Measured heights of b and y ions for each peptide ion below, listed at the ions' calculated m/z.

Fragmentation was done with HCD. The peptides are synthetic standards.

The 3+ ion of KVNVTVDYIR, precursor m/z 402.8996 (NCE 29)
175.119 24 y1
228.171 4 b2
288.203 21 y2
342.214 19 b3
441.282 30 b4
451.266 52 y3
542.330 18 b5
566.293 100 y4
665.362 46 y5
766.409 4 y6

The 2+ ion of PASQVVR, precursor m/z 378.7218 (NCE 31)
169.097 26 b2
175.119 32 y1
256.129 4 b3
274.187 5 y2
373.256 9 y3
384.188 3 b4
483.256 2 b5
501.314 13 y4
588.346 100 y5
659.383 96 y6

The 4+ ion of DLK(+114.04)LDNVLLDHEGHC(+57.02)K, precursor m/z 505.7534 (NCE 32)
147.113 8 y1
229.118 17 b2
236.132 2 b3++
307.143 20 y2
370.178 4 y9+++
384.166 25 y6++
407.209 1 b6++
441.680 25 y7++
444.202 4 y3
471.256 33 b3
498.222 65 y8++
501.224 14 y4
554.764 100 y9++
584.340 6 b4
597.965 7 y14+++
604.298 15 y10++
630.266 16 y5
661.320 12 y11++
699.367 7 b5
718.833 17 y12++
767.325 17 y6
775.375 8 y13++
813.410 13 b6
882.352 24 y7
896.444 1 y14++
912.479 5 b7
995.436 12 y8
1108.520 6 y9

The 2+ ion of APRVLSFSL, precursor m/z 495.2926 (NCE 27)
132.102 38 y1
219.134 76 y2
312.695 2 b6++
325.198 3 b3
366.202 4 y3
386.229 4 b7++
424.267 3 b4
429.745 13 b8++
453.234 2 y4
459.774 2 y8++
537.351 19 b5
624.383 34 b6
771.451 100 b7
821.488 1 y7
858.483 63 b8
918.541 2 y8

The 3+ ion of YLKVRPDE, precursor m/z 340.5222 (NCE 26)
148.060 22 y1
263.087 11 y2
277.155 15 b2
330.713 22 b5++
372.206 41 y6++
428.748 81 y7++
436.753 74 b7++
516.241 11 y4
615.310 100 y5
743.405 19 y6

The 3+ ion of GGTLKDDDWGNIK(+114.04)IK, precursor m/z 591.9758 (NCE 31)
115.050 8 b2
147.113 30 y1
216.098 15 b3
260.197 29 y2
308.213 4 y4++
329.182 8 b4
365.235 4 y5++
393.745 4 y6++
457.277 2 b5
486.785 11 y7++
494.722 2 b9++
502.335 100 y3
523.233 8 b10++
572.304 15 b6
615.419 46 y4
636.796 3 b12++
687.331 10 b7
723.373 12 y11++
729.462 46 y5
779.915 8 y12++
786.483 77 y6
802.358 92 b8
814.407 4 b14++
830.439 12 y13++
972.562 10 y7
988.437 9 b9
1045.458 14 b10
1159.501 16 b11
1272.585 3 b12

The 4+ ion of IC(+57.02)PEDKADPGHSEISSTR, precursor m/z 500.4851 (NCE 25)
274.122 20 b2
450.231 4 y4
458.728 4 y8++
462.232 2 y13+++
465.205 2 b8++
479.542 2 b13+++
500.574 12 y14+++
535.765 44 y10++
563.315 5 y5
575.939 100 y16+++
593.278 2 y11++
628.797 3 y12++
629.283 21 y17+++
692.357 2 y6
750.358 3 y14++
779.389 6 y7
814.879 2 y15++

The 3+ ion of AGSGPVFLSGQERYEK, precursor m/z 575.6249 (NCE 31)
129.066 23 b2
147.113 11 y1
216.098 7 b3
273.119 4 b4
276.155 2 y2
455.225 7 y7++
498.741 27 y8++
555.283 32 y9++
595.320 8 y4
628.817 100 y10++
678.351 48 y11++
724.362 6 y5
725.360 2 b14++
726.878 75 y12++
755.388 57 y13++
798.904 39 y14++
827.415 42 y15++
852.421 2 y6
909.442 22 y7
996.474 56 y8
1109.559 27 y9
1256.627 23 y10
1355.695 2 y11

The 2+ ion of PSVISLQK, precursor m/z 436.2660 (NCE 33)
147.113 37 y1
185.092 63 b2
275.171 29 y2
284.160 35 b3
388.255 20 y3
397.245 9 b4
475.287 53 y4
484.277 11 b5
588.372 53 y5
597.361 3 b6
687.440 44 y6
774.472 100 y7

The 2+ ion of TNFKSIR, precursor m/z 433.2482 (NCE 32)
175.119 28 y1
216.098 66 b2
252.169 4 y4++
288.203 7 y2
325.703 25 y5++
363.166 4 b3
375.235 77 y3
382.724 34 y6++
503.330 78 y4
650.398 100 y5
691.377 1 b6
764.441 9 y6